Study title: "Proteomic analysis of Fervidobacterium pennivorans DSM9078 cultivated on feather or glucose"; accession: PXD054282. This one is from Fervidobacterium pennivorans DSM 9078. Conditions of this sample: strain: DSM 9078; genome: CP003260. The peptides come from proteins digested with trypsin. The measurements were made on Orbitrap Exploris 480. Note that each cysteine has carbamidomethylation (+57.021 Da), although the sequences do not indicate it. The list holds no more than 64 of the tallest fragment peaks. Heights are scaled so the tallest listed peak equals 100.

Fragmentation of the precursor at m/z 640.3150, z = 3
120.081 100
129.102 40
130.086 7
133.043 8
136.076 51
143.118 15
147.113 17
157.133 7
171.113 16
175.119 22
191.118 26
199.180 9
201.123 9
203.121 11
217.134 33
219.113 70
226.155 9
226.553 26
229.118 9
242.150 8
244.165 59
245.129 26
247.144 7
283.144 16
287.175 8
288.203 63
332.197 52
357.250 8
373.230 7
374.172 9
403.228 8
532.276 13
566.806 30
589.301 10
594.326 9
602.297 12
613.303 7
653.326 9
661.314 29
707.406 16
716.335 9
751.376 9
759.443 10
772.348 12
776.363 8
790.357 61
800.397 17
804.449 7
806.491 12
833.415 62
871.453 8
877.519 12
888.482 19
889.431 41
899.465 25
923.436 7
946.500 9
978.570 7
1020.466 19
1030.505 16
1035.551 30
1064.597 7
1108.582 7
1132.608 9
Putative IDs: {"YFDKVFVMVEEEDIR": "99%"}
Modified residues: none
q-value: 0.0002
Organism: Fervidobacterium pennivorans
Precursor neutral mass: 1917.923 Da
Explained peaks: 120.081 -> imm(F), 288.203 -> y2, 790.357 -> y6, 136.076 -> imm(Y), 889.431 -> y7, 661.314 -> y5, 899.465 -> b7, 175.119 -> y1, 1020.466 -> y8, 800.397 -> b6, 1030.505 -> b8, 283.144 -> a2, 532.276 -> y4, 772.348 -> y6-H2O, 653.326 -> b5, 403.228 -> y3